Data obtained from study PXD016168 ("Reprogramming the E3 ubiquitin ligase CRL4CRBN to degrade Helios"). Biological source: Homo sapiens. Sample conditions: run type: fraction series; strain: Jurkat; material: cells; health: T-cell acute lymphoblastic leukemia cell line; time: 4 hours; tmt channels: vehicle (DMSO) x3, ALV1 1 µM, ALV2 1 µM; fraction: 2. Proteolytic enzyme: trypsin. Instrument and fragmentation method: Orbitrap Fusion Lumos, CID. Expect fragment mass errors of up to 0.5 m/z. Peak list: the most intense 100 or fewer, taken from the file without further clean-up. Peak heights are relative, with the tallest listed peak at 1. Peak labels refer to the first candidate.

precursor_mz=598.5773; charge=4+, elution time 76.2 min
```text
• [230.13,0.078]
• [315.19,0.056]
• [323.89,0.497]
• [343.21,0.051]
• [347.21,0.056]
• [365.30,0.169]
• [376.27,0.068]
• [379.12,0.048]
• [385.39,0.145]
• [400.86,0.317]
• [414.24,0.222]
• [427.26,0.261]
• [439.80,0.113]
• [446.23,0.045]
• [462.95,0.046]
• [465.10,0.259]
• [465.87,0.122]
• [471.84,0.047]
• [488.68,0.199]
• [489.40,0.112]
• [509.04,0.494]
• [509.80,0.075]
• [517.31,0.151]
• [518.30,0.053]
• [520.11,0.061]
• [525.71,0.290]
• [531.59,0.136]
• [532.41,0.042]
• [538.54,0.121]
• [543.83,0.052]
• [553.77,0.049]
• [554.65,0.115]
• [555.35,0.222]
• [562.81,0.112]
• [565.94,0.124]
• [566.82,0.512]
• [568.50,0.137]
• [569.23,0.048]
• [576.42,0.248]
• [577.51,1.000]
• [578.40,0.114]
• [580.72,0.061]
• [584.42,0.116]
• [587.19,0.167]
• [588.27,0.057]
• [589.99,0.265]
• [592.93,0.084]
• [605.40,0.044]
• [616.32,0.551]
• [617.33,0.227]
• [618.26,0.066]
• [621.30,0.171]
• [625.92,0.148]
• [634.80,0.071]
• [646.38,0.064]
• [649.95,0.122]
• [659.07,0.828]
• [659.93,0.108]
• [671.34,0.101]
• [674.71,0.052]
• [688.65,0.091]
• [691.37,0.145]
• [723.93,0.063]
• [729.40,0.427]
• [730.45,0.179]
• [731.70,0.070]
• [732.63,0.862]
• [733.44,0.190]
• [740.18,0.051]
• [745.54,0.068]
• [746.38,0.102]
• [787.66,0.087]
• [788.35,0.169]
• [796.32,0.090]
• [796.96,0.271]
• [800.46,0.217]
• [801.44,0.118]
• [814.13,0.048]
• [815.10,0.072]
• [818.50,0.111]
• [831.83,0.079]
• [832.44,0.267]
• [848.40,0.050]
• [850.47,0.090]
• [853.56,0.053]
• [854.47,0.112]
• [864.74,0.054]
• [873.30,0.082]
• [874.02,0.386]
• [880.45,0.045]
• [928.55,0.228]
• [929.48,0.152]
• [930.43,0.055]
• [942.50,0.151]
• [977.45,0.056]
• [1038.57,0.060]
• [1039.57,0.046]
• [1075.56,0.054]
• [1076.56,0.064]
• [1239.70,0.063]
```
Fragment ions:
m/z 646.38: y3
m/z 323.89: y3²⁺
m/z 832.44: y5
m/z 929.48: y6
m/z 509.04: y7²⁺
m/z 577.51: y8²⁺
m/z 659.07: y9²⁺
m/z 439.80: y9³⁺
m/z 732.63: y10²⁺
m/z 796.32: y11²⁺
m/z 531.59: y11³⁺
m/z 831.83: y12²⁺
m/z 592.93: y13³⁺
m/z 625.92: y14³⁺
m/z 446.23: b2
m/z 517.31: b3
m/z 616.32: b4
m/z 729.40: b5
m/z 800.46: b6
m/z 400.86: b6²⁺
m/z 928.55: b7
m/z 1075.56: b8
m/z 538.54: b8²⁺
m/z 688.65: b10²⁺
m/z 873.30: b14²⁺
m/z 518.30: b3+i
m/z 617.33: b4+i
m/z 730.45: b5+i
m/z 801.44: b6+i
Likeliest peptide: (+229.16)-SEAVIAQFYHSPADNK(+229.16)R (confidence 99%)
Calculated monoisotopic mass: 2390.2748 Da
Intensity explained: 48%
Bonds covered: 12 of 16
Protein: Sortilin-related receptor (SORL1, Q92673)
Location: 160-176
Taxon: Homo sapiens